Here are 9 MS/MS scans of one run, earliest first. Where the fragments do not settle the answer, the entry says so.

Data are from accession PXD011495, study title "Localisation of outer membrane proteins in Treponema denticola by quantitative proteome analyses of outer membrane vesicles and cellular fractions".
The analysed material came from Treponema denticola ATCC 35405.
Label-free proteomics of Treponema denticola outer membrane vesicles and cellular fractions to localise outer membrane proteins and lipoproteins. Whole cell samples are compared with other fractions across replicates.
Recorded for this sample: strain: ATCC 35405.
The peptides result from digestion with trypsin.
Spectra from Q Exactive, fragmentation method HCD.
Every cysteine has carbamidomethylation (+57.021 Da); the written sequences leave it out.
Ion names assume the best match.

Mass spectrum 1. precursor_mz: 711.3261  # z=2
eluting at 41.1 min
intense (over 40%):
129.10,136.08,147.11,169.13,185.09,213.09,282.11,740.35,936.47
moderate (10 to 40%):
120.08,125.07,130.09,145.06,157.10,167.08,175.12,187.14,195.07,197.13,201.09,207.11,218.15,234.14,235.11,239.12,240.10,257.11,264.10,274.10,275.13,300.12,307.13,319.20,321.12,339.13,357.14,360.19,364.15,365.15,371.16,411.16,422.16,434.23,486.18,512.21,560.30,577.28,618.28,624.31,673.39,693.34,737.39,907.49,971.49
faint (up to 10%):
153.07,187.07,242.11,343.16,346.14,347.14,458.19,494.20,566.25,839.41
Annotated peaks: {"y1": 147.11, "y2": 218.15, "y3": 319.20, "y4": 434.23, "y5": 577.28, "y6": 740.35, "y7": 839.41, "y8": 936.47, "b2": 213.09, "b3": 300.12, "b4": 357.14, "b5": 486.18, "y1-18": 129.10, "y1-17": 130.09, "b2-18": 195.07, "b3-18": 282.11, "b4-18": 339.13, "a2": 185.09, "a5": 458.19, "internal SG": 145.06, "internal PV-28": 169.13, "internal GE": 187.07, "internal PV": 197.13, "internal PSG": 242.11, "internal SGE": 274.10, "internal YE[Methyl]": 307.13, "internal PVY": 360.19, "internal PSGE": 371.16, "internal YE[Methyl]D": 422.16, "internal PVYE[Methyl]D": 618.28, "imm(Y)": 136.08}
Interpretation: DPSGEPVYE[Methyl]DTAK
Confidence: fairly high
Other contenders: n/a
Modified residues: methylation on E9 | Formula: C61H92N14O25 | Monoisotopic mass: 1420.6358 Da | Mass error: +1.3 ppm | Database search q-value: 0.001 | Order taken from the database: D1-P2

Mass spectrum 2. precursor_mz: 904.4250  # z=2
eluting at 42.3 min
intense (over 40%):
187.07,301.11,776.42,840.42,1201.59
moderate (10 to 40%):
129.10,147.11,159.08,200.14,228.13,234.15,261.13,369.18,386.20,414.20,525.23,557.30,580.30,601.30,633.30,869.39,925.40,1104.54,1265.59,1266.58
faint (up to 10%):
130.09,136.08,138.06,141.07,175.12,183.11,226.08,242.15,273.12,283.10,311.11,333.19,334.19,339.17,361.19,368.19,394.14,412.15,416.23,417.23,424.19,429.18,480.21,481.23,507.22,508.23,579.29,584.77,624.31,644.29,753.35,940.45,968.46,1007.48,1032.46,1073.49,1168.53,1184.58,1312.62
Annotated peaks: {"y1": 147.11, "y2": 234.15, "y11": 1168.53, "y11^2+": 584.77, "y12": 1265.59, "y12^2+": 633.30, "b2": 187.07, "b3": 301.11, "b4": 414.20, "y1-18": 129.10, "y1-17": 130.09, "y10-64": 1007.48, "y11-64": 1104.54, "y12-64": 1201.59, "y12-64^2+": 601.30, "b3-18": 283.10, "b5-17": 525.23, "a2": 159.08, "a3": 273.12, "a4": 386.20}
Interpretation: GENIQPPMASNSTM[Oxidation]VSK as its M+1 isotope
Confidence: fairly high
Other contenders: n/a
Modified residues: oxidation on M14 | Formula: C73H123N21O28S2 | Monoisotopic mass: 1805.8288 Da | Order taken from the database: G1-E2, P7-V15

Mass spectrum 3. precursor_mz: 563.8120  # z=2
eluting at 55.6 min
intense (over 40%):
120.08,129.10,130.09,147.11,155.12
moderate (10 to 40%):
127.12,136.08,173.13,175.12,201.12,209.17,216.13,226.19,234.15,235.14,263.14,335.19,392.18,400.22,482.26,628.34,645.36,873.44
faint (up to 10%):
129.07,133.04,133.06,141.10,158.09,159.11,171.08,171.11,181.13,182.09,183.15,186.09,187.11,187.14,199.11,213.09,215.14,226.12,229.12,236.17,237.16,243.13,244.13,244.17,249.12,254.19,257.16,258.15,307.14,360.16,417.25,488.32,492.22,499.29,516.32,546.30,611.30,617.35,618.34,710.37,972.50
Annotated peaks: {"y1": 147.11, "y2": 234.15, "y3": 335.19, "y4": 482.26, "y5": 611.30, "y6": 710.37, "y7": 873.44, "y8": 972.50, "b1": 155.12, "b2": 254.19, "b3": 417.25, "b4": 516.32, "b5": 645.36, "y1-18": 129.10, "y1-17": 130.09, "y2-18": 216.13, "b2-18": 236.17, "b2-17": 237.16, "b3-17": 400.22, "b4-17": 499.29, "b5-17": 628.34, "a1": 127.12, "a2": 226.19, "a4": 488.32, "internal VE-28": 201.12, "internal VE": 229.12, "internal VY-28": 235.14, "internal FT": 249.12, "internal VY": 263.14, "internal YVE": 392.18, "imm(F)": 120.08, "imm(Y)": 136.08}
Interpretation: [Delta:H(2)C(2)]-KVYVEFTSK
Confidence: fairly high
Other contenders: n/a
Modified residues: an acetaldehyde adduct on the N-terminus | Monoisotopic mass: 1125.6070 Da | Mass error: +2.2 ppm | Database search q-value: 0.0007 | Order taken from the database: none

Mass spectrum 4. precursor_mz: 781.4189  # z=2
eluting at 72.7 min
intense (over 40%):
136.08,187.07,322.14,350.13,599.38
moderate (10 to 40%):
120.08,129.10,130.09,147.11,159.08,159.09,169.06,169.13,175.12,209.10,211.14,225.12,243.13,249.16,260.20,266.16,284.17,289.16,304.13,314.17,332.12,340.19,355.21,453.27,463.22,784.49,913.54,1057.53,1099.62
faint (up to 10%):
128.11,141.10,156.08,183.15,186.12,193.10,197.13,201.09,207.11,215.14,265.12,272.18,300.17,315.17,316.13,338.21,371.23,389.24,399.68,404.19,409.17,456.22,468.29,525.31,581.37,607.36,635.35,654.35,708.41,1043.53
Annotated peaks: {"y1": 147.11, "y2": 260.20, "y3": 389.24, "y5": 599.38, "y7": 784.49, "y8": 913.54, "y9": 1099.62, "b2": 187.07, "b3": 350.13, "b4": 463.22, "y1-18": 129.10, "y1-17": 130.09, "y3-18": 371.23, "y5-18": 581.37, "b2-18": 169.06, "b3-18": 332.12, "a2": 159.08, "a3": 322.14, "internal PL-28": 183.15, "internal GK": 186.12, "internal PL": 211.14, "internal LE-28": 215.14, "internal LE-18": 225.12, "internal LE": 243.13, "internal LW-28": 272.18, "internal LW": 300.17, "internal EGK": 315.17, "internal WE": 316.13, "internal PLE": 340.19, "internal PLEI": 453.27, "imm(Y)": 136.08, "imm(W)": 159.09}
Interpretation: [Acetyl]-SGYLWEGKPLEIK
Confidence: fairly high
Other contenders: n/a
Modified residues: acetylation on the N-terminus | Formula: C74H112N16O21 | Monoisotopic mass: 1560.8188 Da | Mass error: +2.8 ppm | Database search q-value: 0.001 | Order taken from the database: S1-G2, G7-K8, P9-L10

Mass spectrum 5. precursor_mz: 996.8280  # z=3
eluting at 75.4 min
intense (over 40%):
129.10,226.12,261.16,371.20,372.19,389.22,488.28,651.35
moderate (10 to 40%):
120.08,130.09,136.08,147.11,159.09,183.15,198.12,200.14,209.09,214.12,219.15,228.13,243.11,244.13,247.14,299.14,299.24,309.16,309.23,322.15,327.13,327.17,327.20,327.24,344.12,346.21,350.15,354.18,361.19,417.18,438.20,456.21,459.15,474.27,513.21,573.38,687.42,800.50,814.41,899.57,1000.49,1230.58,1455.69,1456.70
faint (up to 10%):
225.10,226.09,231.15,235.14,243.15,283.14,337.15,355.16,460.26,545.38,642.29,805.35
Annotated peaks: {"y1": 147.11, "y2": 261.16, "y3": 389.22, "y4": 488.28, "y5": 651.35, "y6": 814.41, "y7": 1000.49, "y9": 1230.58, "y11": 1455.69, "b3": 327.24, "b5": 573.38, "b6": 687.42, "b7": 800.50, "b8": 899.57, "y1-18": 129.10, "y1-17": 130.09, "y2-18": 243.15, "y2-17": 244.13, "y3-18": 371.20, "y3-17": 372.19, "b3-18": 309.23, "a3": 299.24, "a5": 545.38, "internal PQ-28": 198.12, "internal NI-28": 200.14, "internal VN": 214.12, "internal VF-28": 219.15, "internal PQ": 226.12, "internal NI": 228.13, "internal QN": 243.11, "internal VF": 247.14, "internal YY-28": 299.14, "internal PQT-18": 309.16, "internal WY-28": 322.15, "internal YY": 327.13, "internal PQT": 327.17, "internal VNI": 327.20, "internal GGND": 344.12, "internal VVF": 346.21, "internal WY": 350.15, "internal FVN": 361.19, "internal TEW": 417.18, "internal PQTE": 456.21, "internal VFVN": 460.26, "internal FVNI": 474.27, "internal WYY": 513.21, "internal PQTEW": 642.29, "internal PQTEWY": 805.35, "imm(F)": 120.08, "imm(Y)": 136.08, "imm(W)": 159.09, "y11 iso1": 1456.70}
Interpretation: KVVFVNIVGGNDDSSPQTEWYYVQNK as its M+2 isotope
Confidence: high
Other contenders: n/a
Modified residues: none | Formula: C135H200N34O43 | Monoisotopic mass: 2985.4509 Da | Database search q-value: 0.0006 | Order taken from the database: K1-V3, F4-V5, G9-S15, P16-Q17, T18-E19

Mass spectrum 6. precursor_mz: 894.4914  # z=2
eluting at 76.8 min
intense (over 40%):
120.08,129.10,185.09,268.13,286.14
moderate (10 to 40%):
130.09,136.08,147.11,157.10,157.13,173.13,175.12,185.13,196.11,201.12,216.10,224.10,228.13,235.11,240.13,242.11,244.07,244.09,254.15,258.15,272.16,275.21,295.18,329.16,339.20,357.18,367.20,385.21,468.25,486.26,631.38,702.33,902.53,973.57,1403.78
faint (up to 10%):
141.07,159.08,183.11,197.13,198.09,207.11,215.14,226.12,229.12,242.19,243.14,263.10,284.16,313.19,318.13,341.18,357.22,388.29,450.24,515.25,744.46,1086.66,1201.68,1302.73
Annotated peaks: {"y1": 147.11, "y2": 275.21, "y3": 388.29, "y5": 631.38, "y6": 744.46, "y8": 902.53, "y9": 973.57, "y10": 1086.66, "y11": 1201.68, "y12": 1302.73, "y13": 1403.78, "b2": 185.09, "b3": 286.14, "b4": 385.21, "b5": 486.26, "b7": 702.33, "y1-18": 129.10, "y1-17": 130.09, "b3-18": 268.13, "b4-18": 367.20, "b5-18": 468.25, "a2": 157.10, "a3": 258.15, "a4": 357.22, "internal GT-18": 141.07, "internal IA-28": 157.13, "internal GT": 159.08, "internal TV-28": 173.13, "internal TV-18": 183.11, "internal IA": 185.13, "internal TV": 201.12, "internal EL-28": 215.14, "internal NE-28": 216.10, "internal IN": 228.13, "internal DI": 229.12, "internal LK": 242.19, "internal EL": 243.14, "internal NE": 244.09, "internal IAS-18": 254.15, "internal IAS": 272.16, "internal TTD": 318.13, "internal INE": 357.18}
Interpretation: [Delta:H(2)C(2)]-TGTVTTDIASAINELKK
Confidence: fairly high
Other contenders: n/a
Modified residues: an acetaldehyde adduct on the N-terminus | Monoisotopic mass: 1786.9676 Da | Mass error: +0.3 ppm | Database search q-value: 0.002 | Order taken from the database: T1-G2, S10-A11, N13-E14

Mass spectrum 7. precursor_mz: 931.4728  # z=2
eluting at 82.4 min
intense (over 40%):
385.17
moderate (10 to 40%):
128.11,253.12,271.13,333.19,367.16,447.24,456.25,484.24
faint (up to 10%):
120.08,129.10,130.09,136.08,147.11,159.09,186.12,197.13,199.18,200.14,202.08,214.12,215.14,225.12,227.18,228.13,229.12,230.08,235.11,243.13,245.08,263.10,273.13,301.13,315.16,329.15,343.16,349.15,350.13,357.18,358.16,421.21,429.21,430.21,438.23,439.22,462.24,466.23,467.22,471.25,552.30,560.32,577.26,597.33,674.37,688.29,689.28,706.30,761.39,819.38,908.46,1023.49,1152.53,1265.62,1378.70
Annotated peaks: {"y1": 147.11, "y2": 333.19, "y3": 447.24, "y4": 560.32, "y5": 674.37, "y6": 761.39, "y7": 908.46, "y8": 1023.49, "y9": 1152.53, "y10": 1265.62, "y11": 1378.70, "b2": 271.13, "b3": 385.17, "b4": 484.24, "b5": 597.33, "y1-18": 129.10, "y1-17": 130.09, "y3-17": 430.21, "b2-18": 253.12, "b3-18": 367.16, "b4-18": 466.23, "b4-17": 467.22, "a1": 128.11, "a2": 243.13, "a3": 357.18, "a4": 456.25, "internal NV-28": 186.12, "internal II-28": 199.18, "internal NL-28": 200.14, "internal SN": 202.08, "internal NV": 214.12, "internal II": 227.18, "internal NL": 228.13, "internal DN": 230.08, "internal FS": 235.11, "internal ED": 245.08, "internal DF": 263.10, "internal NW-28": 273.13, "internal NW": 301.13, "internal SNL": 315.16, "internal DNV": 329.15, "internal FSN": 349.15, "internal DFS": 350.13, "internal IED": 358.16, "internal SNLN": 429.21, "internal FSNL": 462.24, "internal IIED": 471.25, "imm(F)": 120.08, "imm(W)": 159.09}
Interpretation: [Acetyl]-LDNVIIEDFSNLNWK
Confidence: medium
Other contenders: n/a

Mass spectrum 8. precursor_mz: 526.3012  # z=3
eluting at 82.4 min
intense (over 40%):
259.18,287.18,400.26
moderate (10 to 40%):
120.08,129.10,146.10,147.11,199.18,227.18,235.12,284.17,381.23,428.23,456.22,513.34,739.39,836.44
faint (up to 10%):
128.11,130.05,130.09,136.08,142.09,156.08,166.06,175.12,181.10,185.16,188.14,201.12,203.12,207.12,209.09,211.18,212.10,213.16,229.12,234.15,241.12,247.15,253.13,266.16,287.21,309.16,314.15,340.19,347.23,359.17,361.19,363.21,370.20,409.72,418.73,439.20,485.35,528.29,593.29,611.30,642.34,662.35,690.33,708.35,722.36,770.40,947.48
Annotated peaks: {"y1": 147.11, "y2": 284.17, "y3": 381.23, "y4": 528.29, "y5": 642.34, "y6": 739.39, "y6^2+": 370.20, "y7": 836.44, "y7^2+": 418.73, "b2": 287.18, "b3": 400.26, "b4": 513.34, "y1-18": 129.10, "y1-17": 130.09, "y2-18": 266.16, "y3-18": 363.21, "y6-17": 722.36, "y8-18": 947.48, "a2": 259.18, "a4": 485.35, "internal LV-28": 185.16, "internal LL-28": 199.18, "internal VE-28": 201.12, "internal PH-28": 207.12, "internal PN": 212.10, "internal LV": 213.16, "internal LL": 227.18, "internal VE": 229.12, "internal PH": 235.12, "internal PPN": 309.16, "internal PNF": 359.17, "internal PPNF": 456.22, "internal PPNFPH": 690.33, "imm(F)": 120.08}
Interpretation: [Delta:H(2)C(2)]-LFLLVEPPNFPHK
Confidence: fairly high
Other contenders: n/a
Modified residues: an acetaldehyde adduct on the N-terminus | Monoisotopic mass: 1575.8813 Da | Mass error: +0.3 ppm | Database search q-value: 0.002 | Order taken from the database: L1-F2, V5-E6

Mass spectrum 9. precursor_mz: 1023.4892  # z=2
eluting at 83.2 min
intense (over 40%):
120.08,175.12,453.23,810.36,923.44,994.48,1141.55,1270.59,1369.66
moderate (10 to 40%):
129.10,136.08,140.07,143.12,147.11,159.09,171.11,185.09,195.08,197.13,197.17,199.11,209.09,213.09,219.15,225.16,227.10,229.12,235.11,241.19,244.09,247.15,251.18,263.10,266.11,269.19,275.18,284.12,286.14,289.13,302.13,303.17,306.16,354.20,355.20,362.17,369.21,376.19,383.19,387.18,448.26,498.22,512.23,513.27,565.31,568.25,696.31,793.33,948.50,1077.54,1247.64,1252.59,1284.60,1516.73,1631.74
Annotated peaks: {"y1": 175.12, "y2": 306.16, "y3": 453.23, "y4": 568.25, "y6": 696.31, "y7": 810.36, "y8": 923.44, "y9": 994.48, "y10": 1141.55, "y11": 1270.59, "y12": 1369.66, "y13": 1516.73, "y14": 1631.74, "b3": 302.13, "y2-17": 289.13, "y7-17": 793.33, "y11-18": 1252.59, "b2-18": 227.10, "b3-18": 284.12, "internal GL-28": 143.12, "internal GL": 171.11, "internal FV-28": 219.15, "internal LD": 229.12, "internal DF-28": 235.11, "internal GAD": 244.09, "internal FV": 247.15, "internal DF": 263.10, "internal GLD": 286.14, "internal DFV": 362.17, "internal LDF": 376.19, "internal TGLD": 387.18, "imm(F)": 120.08}
Interpretation: E[Methyl]TGLDFVEFALNGADFMR
Confidence: fairly high
Other contenders: n/a
Modified residues: methylation on E1 | Formula: C92H136N22O29S | Monoisotopic mass: 2044.9564 Da | Mass error: +3.6 ppm | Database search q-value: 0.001 | Order taken from the database: E1-G3, G13-A14